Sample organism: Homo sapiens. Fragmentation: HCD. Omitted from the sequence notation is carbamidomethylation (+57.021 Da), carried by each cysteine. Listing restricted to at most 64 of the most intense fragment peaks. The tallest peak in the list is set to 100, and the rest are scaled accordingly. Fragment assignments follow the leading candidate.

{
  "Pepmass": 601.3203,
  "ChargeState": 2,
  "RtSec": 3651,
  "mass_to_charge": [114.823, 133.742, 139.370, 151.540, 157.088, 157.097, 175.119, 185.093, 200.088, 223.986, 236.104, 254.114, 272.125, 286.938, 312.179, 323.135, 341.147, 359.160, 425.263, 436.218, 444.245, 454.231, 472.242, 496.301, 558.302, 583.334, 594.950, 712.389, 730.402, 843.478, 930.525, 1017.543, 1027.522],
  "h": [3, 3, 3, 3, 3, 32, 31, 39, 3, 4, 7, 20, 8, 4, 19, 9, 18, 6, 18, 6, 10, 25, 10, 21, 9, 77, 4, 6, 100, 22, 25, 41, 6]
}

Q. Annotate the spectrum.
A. y1 = 175.119, y2 = 312.179, y3 = 425.263, y4 = 496.301, y5 = 583.334, y6 = 730.402, y8 = 930.525, y9 = 1017.543, b2 = 185.093, b3 = 272.125, b4 = 359.160, b5 = 472.242, b10 = 1027.522, y6-H2O = 712.389, b3-H2O = 254.114, b4-H2O = 341.147, b5-H2O = 454.231, a2 = 157.097, a5 = 444.245

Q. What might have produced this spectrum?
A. {"SPSSLFSALHR": "99%"}

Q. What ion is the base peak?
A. That peak, m/z 730.402, is y6: the last 6 residues (FSALHR), charge 1+.

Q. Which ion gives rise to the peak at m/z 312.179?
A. m/z 312.179, ion y2, the last 2 residues (HR), charge 1+.

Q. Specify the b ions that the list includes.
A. b2, b3, b4, b5 and b10.

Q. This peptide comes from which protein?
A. Phosphatidate phosphatase LPIN1 (LPIN1, Q14693), residues 755 to 765; it is shared, with other genes numbering 1.